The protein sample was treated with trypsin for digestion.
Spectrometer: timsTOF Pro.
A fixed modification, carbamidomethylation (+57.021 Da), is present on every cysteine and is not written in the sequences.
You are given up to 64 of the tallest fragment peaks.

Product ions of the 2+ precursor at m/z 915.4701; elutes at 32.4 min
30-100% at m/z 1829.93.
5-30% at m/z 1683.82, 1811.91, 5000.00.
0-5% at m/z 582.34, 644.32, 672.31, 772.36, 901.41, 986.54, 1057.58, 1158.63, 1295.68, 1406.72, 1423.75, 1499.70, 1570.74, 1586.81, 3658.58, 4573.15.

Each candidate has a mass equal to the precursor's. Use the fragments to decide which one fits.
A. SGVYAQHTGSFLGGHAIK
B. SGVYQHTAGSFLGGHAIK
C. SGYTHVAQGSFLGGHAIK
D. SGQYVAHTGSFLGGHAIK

B, namely SGVYQHTAGSFLGGHAIK.

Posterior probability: 99%
Matched peaks: y6+ 582.34, y10+ 986.54, y11+ 1057.58, y12+ 1158.63, y13+ 1295.68, y14+ 1423.75, y15+ 1586.81, b6+ 672.31, b9+ 901.41, b15+ 1499.70, b16+ 1570.74, b17+ 1683.82, y14-NH3+ 1406.72, b13-H2O++ 644.32, parent+ 1829.93